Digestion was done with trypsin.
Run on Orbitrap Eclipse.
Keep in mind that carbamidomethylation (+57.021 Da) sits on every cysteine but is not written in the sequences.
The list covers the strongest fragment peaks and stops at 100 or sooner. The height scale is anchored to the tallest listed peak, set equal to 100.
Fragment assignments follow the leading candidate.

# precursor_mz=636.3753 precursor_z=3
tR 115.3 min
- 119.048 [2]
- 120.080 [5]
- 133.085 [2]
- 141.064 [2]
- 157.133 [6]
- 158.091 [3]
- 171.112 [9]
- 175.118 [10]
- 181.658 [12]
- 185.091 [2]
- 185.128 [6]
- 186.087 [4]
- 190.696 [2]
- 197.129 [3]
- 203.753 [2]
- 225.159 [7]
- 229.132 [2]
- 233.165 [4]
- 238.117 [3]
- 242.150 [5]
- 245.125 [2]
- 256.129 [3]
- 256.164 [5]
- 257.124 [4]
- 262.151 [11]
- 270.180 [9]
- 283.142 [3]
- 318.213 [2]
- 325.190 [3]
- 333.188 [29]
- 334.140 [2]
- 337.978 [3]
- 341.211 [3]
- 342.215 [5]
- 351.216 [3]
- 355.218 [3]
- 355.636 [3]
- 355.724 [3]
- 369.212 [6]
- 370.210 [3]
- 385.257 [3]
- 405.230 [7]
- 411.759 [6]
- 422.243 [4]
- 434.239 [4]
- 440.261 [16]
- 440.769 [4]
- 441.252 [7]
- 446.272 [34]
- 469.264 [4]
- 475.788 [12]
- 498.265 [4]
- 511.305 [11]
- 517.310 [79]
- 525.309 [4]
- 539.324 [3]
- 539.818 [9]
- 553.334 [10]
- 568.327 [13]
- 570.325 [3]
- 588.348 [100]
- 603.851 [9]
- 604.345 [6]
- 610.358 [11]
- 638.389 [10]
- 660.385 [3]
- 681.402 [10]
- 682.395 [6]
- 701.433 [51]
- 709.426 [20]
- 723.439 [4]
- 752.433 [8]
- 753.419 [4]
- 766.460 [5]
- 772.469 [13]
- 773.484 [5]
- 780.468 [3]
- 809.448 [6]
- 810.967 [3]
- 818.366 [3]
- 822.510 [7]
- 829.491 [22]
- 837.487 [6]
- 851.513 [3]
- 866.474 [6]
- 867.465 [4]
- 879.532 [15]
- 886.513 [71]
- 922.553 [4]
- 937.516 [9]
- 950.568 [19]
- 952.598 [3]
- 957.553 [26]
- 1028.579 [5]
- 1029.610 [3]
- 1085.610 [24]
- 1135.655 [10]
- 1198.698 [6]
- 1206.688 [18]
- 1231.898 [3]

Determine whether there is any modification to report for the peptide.
None.

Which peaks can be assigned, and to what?
- 157.133: internal-AL-CO
- 158.091: y1-NH3
- 171.112: b2
- 175.118: y1
- 185.091: internal-PS
- 185.128: internal-AL
- 186.087: internal-AGG
- 197.129: internal-VP
- 238.117: internal-PSA-H2O
- 242.150: internal-ALG
- 245.125: y2-NH3
- 256.129: internal-PSA
- 256.164: internal-ALA
- 257.124: internal-GAAG
- 262.151: y2
- 270.180: b3
- 333.188: y3
- 342.215: y7-H2O++
- 351.216: y7++
- 369.212: internal-PSAL
- 446.272: y4
- 517.310: y5
- 525.309: b6
- 553.334: internal-PSALAL
- 588.348: y6
- 638.389: b7
- 701.433: y7
- 709.426: b8
- 772.469: y8
- 810.967: y19-NH3++
- 822.510: b9
- 829.491: y9
- 879.532: b10
- 886.513: y10
- 950.568: b11
- 957.553: y11
- 1028.579: y12
- 1085.610: y13
- 1135.655: b14
- 1198.698: y14
- 1206.688: b15

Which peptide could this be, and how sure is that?
IGVPSALALGAAGGALAALASR
Match confidence: 99%

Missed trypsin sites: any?
None were missed.